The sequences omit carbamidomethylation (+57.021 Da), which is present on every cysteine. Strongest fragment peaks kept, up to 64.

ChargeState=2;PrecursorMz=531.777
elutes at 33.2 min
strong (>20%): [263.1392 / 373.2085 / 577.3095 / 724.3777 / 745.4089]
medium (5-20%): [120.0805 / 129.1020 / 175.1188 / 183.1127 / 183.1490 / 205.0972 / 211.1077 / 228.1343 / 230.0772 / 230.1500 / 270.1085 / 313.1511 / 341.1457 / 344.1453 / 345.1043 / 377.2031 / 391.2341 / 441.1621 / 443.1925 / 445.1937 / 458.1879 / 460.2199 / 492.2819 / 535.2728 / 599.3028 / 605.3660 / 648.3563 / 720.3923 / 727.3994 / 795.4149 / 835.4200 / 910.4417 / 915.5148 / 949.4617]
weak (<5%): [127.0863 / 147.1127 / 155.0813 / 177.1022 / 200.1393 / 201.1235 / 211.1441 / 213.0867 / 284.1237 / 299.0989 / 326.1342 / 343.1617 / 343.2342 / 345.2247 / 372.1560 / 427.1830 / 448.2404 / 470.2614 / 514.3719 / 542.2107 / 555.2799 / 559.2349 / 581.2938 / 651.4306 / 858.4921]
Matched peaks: 263.1392: y2+ +PF; 391.2341: y3+ +K; 492.2819: y4+ +T; 605.3660: y5+ +L; 720.3923: y6+ +D; 835.4200: y7+ +D; 949.4617: y8+ +N; 228.1343: b2+ +LN; 343.1617: b3+ +D; 458.1879: b4+ +D; 211.1077: b2-NH3+; 326.1342: b3-NH3+; 441.1621: b4-NH3+; 200.1393: a2+; 343.2342: int(LTK); 344.1453: int(DDL); 345.1043: int(NDD); 445.1937: int(DDLT); 120.0805: Imm-F
Plausible peptides:
1) LNDDLTKPF	very high
Modifications: none
Formula: C48H75N11O16
Calculated monoisotopic mass: 1061.5393 Da
Share of listed intensity explained: 27%
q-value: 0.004

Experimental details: The analysed material came from Flavobacterium johnsoniae UW101. Recorded for this sample: strain: UW101; extract: SDS-PAGE gel bands, trypsin digest. Protease: trypsin. For these measurements the instrument was Orbitrap Fusion Lumos.